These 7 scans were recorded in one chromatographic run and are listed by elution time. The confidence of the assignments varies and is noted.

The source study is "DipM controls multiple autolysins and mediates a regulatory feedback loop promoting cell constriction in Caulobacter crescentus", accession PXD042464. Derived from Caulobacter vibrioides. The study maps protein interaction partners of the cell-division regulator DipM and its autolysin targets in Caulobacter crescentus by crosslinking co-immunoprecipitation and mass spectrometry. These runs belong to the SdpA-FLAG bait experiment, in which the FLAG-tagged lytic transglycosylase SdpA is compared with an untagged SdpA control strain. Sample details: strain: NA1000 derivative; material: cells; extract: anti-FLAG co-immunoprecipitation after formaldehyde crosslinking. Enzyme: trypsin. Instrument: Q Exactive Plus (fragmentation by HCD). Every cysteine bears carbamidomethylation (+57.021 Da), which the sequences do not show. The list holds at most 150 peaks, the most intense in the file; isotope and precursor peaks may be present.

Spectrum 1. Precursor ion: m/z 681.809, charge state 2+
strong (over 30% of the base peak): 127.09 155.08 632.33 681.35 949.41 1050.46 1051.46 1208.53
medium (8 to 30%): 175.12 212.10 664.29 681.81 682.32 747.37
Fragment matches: a(2) = 127.09 | b(2) = 155.08 | y(1) = 175.12 | b(3) = 212.10 | y(6) = 632.33 | precursor++ = 681.81 | precursor++ isotope = 682.32 | y(7) = 747.37 | y(9) = 949.41 | y(10) = 1050.46 | y(10) isotope = 1051.46 | y(12) = 1208.53
Candidates:
1) GPGTTSDDLGETGR (secure)

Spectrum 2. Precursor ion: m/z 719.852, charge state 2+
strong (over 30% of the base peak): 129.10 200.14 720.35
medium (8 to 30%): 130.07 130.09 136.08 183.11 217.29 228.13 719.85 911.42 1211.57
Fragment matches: y(1)-H2O = 129.10 | y(1)-NH3 = 130.09 | Imm-Y = 136.08 | a(2) = 200.14 | b(2) = 228.13 | precursor++ = 719.85 | y(8) = 911.42 | y(11) = 1211.57
Candidates:
1) NLGDKGGPFYNEK (uncertain)

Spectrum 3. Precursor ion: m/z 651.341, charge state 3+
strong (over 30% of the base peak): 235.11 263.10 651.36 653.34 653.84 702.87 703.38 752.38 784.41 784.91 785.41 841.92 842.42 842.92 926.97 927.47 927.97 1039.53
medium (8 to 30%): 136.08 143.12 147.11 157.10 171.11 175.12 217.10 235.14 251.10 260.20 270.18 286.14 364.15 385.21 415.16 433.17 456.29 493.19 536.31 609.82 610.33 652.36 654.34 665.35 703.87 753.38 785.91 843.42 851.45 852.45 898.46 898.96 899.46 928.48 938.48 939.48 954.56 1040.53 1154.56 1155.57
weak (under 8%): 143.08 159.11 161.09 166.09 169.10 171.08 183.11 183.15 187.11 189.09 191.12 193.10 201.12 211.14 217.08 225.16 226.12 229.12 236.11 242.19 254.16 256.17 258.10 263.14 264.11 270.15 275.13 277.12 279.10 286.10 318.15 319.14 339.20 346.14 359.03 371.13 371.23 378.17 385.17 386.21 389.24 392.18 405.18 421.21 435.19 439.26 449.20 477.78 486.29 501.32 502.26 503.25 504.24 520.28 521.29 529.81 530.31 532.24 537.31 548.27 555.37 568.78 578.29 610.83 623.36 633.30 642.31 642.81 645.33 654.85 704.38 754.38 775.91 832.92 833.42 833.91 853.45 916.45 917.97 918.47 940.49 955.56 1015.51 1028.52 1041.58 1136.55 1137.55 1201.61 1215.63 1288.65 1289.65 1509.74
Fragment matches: Imm-Y = 136.08 | GL-CO internal = 143.12 | b(2) = 157.10 | VS-CO internal = 159.11 | VS-H2O internal = 169.10 | GL internal = 171.11 | y(1) = 175.12 | PI-CO internal = 183.15 | VS internal = 187.11 | LD-CO internal = 201.12 | PI internal = 211.14 | LD internal = 229.12 | YV-CO internal = 235.14 | a(3) = 242.19 | DY-CO internal = 251.10 | YV internal = 263.14 | b(3) = 270.18 | DY internal = 279.10 | GLD internal = 286.14 | DYV internal = 378.17 | b(4) = 385.21 | b(4) isotope = 386.21 | LDY internal = 392.18 | GLDY internal = 449.20 | y(4) = 456.29 | y(8)-NH3++ = 477.78 | y(8)++ = 486.29 | a(5) = 520.28 | a(5) isotope = 521.29 | y(9)++ = 529.81 | y(9)++ isotope = 530.31 | b(5) = 548.27 | y(5) = 555.37 | y(10)++ = 609.82 | y(10)++ isotope = 610.33 | y(10)++ 2nd isotope = 610.83 | y(11)++ = 653.34 | y(11)++ isotope = 653.84 | y(11)++ 2nd isotope = 654.34 | y(11)++ 3rd isotope = 654.85 | y(12)++ = 702.87 | y(12)++ isotope = 703.38 | y(12)++ 2nd isotope = 703.87 | y(12)++ 3rd isotope = 704.38 | y(13)++ = 784.41 | y(13)++ isotope = 784.91 | y(13)++ 2nd isotope = 785.41 | y(13)++ 3rd isotope = 785.91 | y(14)-H2O++ = 832.92 | y(14)++ = 841.92 | y(14)++ isotope = 842.42 | y(14)++ 2nd isotope = 842.92 | y(14)++ 3rd isotope = 843.42 | y(15)++ = 898.46 | y(15)++ isotope = 898.96 | y(15)++ 2nd isotope = 899.46 | y(16)-H2O++ = 917.97 | y(16)-H2O++ isotope = 918.47 | y(16)++ = 926.97 | y(16)++ isotope = 927.47 | y(16)++ 2nd isotope = 927.97 | y(16)++ 3rd isotope = 928.48 | y(8)-NH3 = 954.56 | y(8)-NH3 isotope = 955.56 | y(9)-NH3 = 1041.58 | y(10)-NH3 = 1201.61 | y(11)-NH3 = 1288.65 | y(11)-NH3 isotope = 1289.65
Candidates:
1) VGLDYVSCSPYRVPIAR (secure)

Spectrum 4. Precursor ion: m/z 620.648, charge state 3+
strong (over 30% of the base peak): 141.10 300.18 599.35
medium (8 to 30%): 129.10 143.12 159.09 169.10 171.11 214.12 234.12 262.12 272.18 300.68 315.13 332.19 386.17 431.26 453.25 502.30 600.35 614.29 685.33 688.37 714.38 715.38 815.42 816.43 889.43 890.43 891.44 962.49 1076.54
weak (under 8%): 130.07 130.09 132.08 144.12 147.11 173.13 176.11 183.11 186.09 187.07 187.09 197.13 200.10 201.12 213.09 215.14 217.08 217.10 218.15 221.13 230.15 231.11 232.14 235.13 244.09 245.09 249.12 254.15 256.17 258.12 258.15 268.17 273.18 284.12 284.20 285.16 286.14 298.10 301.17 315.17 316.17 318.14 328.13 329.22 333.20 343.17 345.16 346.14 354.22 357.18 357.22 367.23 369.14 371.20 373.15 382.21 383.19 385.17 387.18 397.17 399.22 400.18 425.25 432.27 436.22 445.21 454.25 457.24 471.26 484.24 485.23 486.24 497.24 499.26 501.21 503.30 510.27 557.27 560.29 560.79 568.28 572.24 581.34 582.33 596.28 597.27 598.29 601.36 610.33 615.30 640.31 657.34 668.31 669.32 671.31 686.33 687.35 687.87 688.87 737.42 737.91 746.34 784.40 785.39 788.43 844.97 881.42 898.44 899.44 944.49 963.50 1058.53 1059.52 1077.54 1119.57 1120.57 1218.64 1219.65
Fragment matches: y(1)-H2O = 129.10 | y(1)-NH3 = 130.09 | PA-CO internal = 141.10 | AV-CO internal = 143.12 | AV-CO internal isotope = 144.12 | y(1) = 147.11 | Imm-W = 159.09 | PA internal = 169.10 | AV internal = 171.11 | NA internal = 186.09 | DA internal = 187.07 | AQ internal = 200.10 | y(2)-NH3 = 201.12 | DP internal = 213.09 | VN internal = 214.12 | y(2) = 218.15 | FT-CO internal = 221.13 | FT-H2O internal = 231.11 | NF-CO internal = 234.12 | NF-CO internal isotope = 235.13 | QD internal = 244.09 | FT internal = 249.12 | WA internal = 258.12 | NF internal = 262.12 | PAV internal = 268.17 | a(2) = 272.18 | a(2) isotope = 273.18 | DPA internal = 284.12 | AVN internal = 285.16 | DAV internal = 286.14 | AQD internal = 315.13 | y(3)-NH3 = 315.17 | y(3)-NH3 isotope = 316.17 | y(3) = 332.19 | y(3) isotope = 333.20 | b(3) = 371.20 | PAVN internal = 382.21 | DPAV internal = 383.19 | TDPA internal = 385.17 | DAVN internal = 400.18 | y(4) = 431.26 | y(4) isotope = 432.27 | PAVNA internal = 453.25 | PAVNA internal isotope = 454.25 | b(4) = 499.26 | WAQD internal = 501.21 | y(5) = 502.30 | y(5) isotope = 503.30 | y(6)-NH3 = 582.33 | b(5)-H2O = 596.28 | b(5)-NH3 = 597.27 | y(6) = 599.35 | y(6) isotope = 600.35 | y(6) 2nd isotope = 601.36 | b(5) = 614.29 | b(5) isotope = 615.30 | a(6) = 657.34 | b(6)-NH3 = 668.31 | b(6) = 685.33 | b(6) isotope = 686.33 | y(7) = 714.38 | y(7) isotope = 715.38 | b(7) = 784.40 | b(7) isotope = 785.39 | y(8) = 815.42 | y(8) isotope = 816.43 | b(8)-NH3 = 881.42 | b(8) = 898.44 | b(8) isotope = 899.44 | y(9)-H2O = 944.49 | y(9) = 962.49 | y(9) isotope = 963.50 | y(10)-H2O = 1058.53 | y(10)-NH3 = 1059.52 | y(10) = 1076.54 | y(10) isotope = 1077.54
Candidates:
1) IWAQDAVNFTDPAVNAK (secure)

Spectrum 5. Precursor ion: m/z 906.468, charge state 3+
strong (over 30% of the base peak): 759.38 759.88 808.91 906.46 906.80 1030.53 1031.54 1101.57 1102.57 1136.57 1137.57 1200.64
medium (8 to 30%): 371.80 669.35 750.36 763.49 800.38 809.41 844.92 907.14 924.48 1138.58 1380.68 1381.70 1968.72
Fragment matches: y(12)++ = 669.35 | b(14)-H2O++ = 750.36 | b(14)++ = 759.38 | b(14)++ isotope = 759.88 | b(15)++ = 808.91 | b(15)++ isotope = 809.41 | precursor+++ = 906.46 | precursor+++ isotope = 906.80 | precursor+++ 2nd isotope = 907.14 | b(9) = 924.48 | y(9) = 1030.53 | y(9) isotope = 1031.54 | y(10) = 1101.57 | y(10) isotope = 1102.57 | b(11) = 1136.57 | b(11) isotope = 1137.57 | b(11) 2nd isotope = 1138.58 | y(11) = 1200.64 | b(13) = 1380.68
Candidates:
1) QADRPAALTPDPFHVAPALNEVMTR (probable)

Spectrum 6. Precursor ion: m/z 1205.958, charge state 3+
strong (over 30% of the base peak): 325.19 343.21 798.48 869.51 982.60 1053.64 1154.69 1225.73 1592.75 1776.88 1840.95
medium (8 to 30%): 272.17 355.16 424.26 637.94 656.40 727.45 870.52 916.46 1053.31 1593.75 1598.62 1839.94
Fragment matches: y(2) = 272.17 | PLN internal = 325.19 | y(3) = 343.21 | PAAD internal = 355.16 | PLNV internal = 424.26 | y(6) = 656.40 | y(7) = 727.45 | y(8) = 798.48 | y(9) = 869.51 | y(9) isotope = 870.52 | y(10) = 982.60 | y(12) = 1154.69 | y(13) = 1225.73 | b(16) = 1776.88 | y(19) = 1839.94
Candidates:
1) AIPLNVSAPFHCPLMQPAADEMATALAAATIVAPR (probable)

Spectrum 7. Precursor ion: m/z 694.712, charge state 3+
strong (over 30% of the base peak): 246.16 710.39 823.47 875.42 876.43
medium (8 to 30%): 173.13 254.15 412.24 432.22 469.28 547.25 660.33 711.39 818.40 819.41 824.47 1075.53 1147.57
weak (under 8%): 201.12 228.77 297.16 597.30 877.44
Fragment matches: SL-CO internal = 173.13 | SL internal = 201.12 | y(2) = 246.16 | PAQ internal = 297.16 | y(4) = 432.22 | y(5) = 547.25 | b(7) = 597.30 | y(6) = 660.33 | b(8) = 710.39 | b(8) isotope = 711.39 | y(8) = 818.40 | y(8) isotope = 819.41 | b(9) = 823.47 | b(9) isotope = 824.47 | y(9) = 875.42 | y(9) isotope = 876.43 | y(11) = 1075.53
Candidates:
1) SPAQAAALLLASLGGTLDADAR (probable)